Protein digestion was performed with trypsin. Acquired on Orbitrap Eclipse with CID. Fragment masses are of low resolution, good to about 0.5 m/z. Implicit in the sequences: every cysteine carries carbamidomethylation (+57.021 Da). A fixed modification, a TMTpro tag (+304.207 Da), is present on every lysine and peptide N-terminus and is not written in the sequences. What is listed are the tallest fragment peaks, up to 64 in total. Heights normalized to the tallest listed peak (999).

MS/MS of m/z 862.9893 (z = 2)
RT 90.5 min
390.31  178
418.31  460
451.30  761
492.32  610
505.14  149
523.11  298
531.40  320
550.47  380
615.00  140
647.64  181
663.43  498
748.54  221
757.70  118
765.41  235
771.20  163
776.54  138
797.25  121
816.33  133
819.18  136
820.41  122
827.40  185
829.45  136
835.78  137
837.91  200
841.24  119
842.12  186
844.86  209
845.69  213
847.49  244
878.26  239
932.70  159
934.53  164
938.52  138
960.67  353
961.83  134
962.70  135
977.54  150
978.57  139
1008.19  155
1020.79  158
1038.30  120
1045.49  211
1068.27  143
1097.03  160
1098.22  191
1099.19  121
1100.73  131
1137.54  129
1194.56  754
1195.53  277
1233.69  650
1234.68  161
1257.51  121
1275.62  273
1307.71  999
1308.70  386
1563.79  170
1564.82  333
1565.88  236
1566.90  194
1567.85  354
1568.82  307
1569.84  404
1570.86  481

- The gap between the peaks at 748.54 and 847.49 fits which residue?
  Measured gap 98.95 versus residue mass 99.07: a match to valine (V).

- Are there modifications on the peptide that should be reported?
  None.

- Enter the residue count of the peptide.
  13 amino acid residues.

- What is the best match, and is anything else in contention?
  * IIGCVLSADVFAR (prob. 99%)

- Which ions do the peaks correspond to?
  {"y4": 492.32, "y7": 765.41, "y9": 977.54, "y10": 1137.54, "y11": 1194.56, "y12": 1307.71, "b1": 418.31, "b2": 531.40, "b4": 748.54, "b5": 847.49, "b6": 960.67, "b9": 1233.69, "b5-H2O": 829.45, "b8-H2O": 1100.73, "a1": 390.31, "b6 M+1": 961.83, "y11 M+1": 1195.53, "b9 M+1": 1234.68, "y12 M+1": 1308.70}

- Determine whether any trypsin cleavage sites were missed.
  No site was missed.